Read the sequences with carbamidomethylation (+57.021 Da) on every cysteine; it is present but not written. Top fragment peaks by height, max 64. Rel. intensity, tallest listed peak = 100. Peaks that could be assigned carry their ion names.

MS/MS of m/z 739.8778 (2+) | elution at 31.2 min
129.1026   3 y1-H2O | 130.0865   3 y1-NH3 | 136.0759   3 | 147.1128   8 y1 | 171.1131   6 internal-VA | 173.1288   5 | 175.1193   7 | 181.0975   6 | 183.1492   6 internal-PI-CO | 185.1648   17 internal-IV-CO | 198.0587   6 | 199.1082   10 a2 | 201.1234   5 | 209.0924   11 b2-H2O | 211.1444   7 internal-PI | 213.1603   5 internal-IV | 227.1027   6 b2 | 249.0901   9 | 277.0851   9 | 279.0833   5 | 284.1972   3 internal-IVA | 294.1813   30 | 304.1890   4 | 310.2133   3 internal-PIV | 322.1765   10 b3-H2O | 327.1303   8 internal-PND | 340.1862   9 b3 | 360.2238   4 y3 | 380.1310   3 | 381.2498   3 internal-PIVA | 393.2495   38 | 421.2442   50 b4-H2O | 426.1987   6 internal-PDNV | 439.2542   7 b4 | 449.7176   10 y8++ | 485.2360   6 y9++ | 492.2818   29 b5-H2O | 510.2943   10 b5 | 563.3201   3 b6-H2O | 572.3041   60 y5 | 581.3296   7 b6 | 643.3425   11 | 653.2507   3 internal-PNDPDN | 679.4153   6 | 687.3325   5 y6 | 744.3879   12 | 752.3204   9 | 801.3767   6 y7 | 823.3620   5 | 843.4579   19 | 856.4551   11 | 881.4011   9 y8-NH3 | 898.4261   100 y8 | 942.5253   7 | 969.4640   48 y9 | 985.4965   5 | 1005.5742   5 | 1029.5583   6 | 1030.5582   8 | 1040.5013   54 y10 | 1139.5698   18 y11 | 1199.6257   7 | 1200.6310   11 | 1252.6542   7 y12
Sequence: EPIVAAPNDPDNVK (prob. 99%)
Theoretical neutral mass: 1477.7413 Da
Error: -0.2 ppm
Share of listed intensity explained: 69%
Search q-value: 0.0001
Protein: Aconitate hydratase B (acnB, P74582)
Location: 669-682
Protein's organism: Synechocystis sp.

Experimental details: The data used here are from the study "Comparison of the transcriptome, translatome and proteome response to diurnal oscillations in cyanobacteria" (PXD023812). Species sampled: Synechocystis sp. PCC 6803 substr. GT-I. Experimental condition: strain: PCC 6803 substrain GT-I; material: cells; medium: BG-11; setting: turbidostat photobioreactor, artificial day-night light regime, 7% CO2. The protease here was trypsin. The peptide ions were fragmented by HCD; the mass spectrometer was Q Exactive HF.